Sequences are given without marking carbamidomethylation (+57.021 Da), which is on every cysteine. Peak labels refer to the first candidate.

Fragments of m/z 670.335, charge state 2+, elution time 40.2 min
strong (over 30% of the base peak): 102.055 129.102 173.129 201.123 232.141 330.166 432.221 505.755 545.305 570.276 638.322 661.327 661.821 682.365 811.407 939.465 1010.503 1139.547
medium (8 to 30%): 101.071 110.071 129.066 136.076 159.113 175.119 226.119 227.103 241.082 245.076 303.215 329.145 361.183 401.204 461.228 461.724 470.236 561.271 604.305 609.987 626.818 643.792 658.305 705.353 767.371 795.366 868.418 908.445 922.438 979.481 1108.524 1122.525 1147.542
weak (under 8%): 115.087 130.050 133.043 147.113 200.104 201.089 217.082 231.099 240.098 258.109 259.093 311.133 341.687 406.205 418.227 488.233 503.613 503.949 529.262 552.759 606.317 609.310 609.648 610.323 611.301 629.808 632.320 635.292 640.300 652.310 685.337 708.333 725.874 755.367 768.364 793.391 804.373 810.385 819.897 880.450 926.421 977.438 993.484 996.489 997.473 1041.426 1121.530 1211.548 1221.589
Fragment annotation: 175.119 y1 | 232.141 y2 | 361.183 y3 | 432.221 y4 | 545.305 y5 | 682.365 y6 | 341.687 y6++ | 811.407 y7 | 406.205 y7++ | 939.465 y8 | 470.236 y8++ | 1010.503 y9 | 505.755 y9++ | 1139.547 y10 | 570.276 y10++ | 626.818 y11++ | 201.123 b2 | 330.166 b3 | 401.204 b4 | 529.262 b5 | 658.305 b6 | 795.366 b7 | 908.445 b8 | 979.481 b9 | 1108.524 b10 | 793.391 y7-H2O | 922.438 y8-NH3 | 461.228 y8-H2O++ | 461.724 y8-NH3++ | 993.484 y9-NH3 | 1121.530 y10-H2O | 1122.525 y10-NH3 | 561.271 y10-H2O++ | 640.300 b6-H2O | 1147.542 b11-H2O | 173.129 a2 | 767.371 a7 | 880.450 a8 | 661.327 prec-H2O++ | 661.821 prec-NH3++ | 200.104 AQ internal | 201.089 EA internal | 240.098 QE-H2O internal | 258.109 QE internal | 311.133 EAQ-H2O internal | 329.145 EAQ internal | 101.071 Imm-Q | 102.055 Imm-E | 110.071 Imm-H
Peptide matches:
1. SLEAQEHLAEGR	secure
Mods: none | Elemental formula: C55H90N18O21 | Theoretical neutral mass: 1338.6528 Da | Intensity explained: 74% | Bonds covered: 11 of 11 | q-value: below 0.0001 | Measured neutral mass: 1338.655 Da | Residues whose order the peaks leave open: none

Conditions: Cleavage enzyme: trypsin. Instrument and fragmentation method: Orbitrap Exploris 480, HCD.